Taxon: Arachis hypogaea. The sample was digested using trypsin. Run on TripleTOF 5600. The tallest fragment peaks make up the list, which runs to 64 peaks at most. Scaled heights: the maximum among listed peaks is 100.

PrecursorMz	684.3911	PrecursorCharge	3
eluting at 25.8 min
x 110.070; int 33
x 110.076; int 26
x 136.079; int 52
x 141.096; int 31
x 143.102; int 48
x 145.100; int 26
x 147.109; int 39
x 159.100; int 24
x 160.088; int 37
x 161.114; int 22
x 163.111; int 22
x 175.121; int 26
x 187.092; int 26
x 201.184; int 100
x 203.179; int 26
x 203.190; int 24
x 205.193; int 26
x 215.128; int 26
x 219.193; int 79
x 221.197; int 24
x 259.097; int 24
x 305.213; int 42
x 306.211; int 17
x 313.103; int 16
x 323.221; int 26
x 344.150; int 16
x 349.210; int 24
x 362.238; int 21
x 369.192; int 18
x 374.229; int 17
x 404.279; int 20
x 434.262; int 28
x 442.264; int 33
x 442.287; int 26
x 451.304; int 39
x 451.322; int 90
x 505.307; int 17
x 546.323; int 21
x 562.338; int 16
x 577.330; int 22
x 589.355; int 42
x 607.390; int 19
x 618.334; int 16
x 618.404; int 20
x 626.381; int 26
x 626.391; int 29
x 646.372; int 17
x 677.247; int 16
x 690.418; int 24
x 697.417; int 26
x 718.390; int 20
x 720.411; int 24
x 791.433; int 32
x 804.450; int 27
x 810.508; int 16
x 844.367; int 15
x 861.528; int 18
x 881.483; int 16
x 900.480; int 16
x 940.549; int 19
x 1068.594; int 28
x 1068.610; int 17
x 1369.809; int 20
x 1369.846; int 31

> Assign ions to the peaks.
451.322 [y1], 442.264 [b1], 626.391 [b3], 697.417 [b4], 349.210 [b4(2+)], 810.508 [b5], 1068.594 [b7], 562.338 [y2-NH3], 690.418 [y3-NH3], 110.070 [Imm-H], 305.213 [tag ion]

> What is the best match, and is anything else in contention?
(+304.21)-HLAALEEIYQQK(+304.21)
Posterior probability: 0.98
Lower-ranked matches: nothing close

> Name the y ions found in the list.
y1.

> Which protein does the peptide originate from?
4-alpha-glucanotransferase (Ahy_A10g048682, A0A445B5M7), residues 246 to 257; it is shared, with other genes numbering 2.

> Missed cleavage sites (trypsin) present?
Zero.

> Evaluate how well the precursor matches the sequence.
The m/z should be 684.3964 in theory, so the error is -7.7 ppm.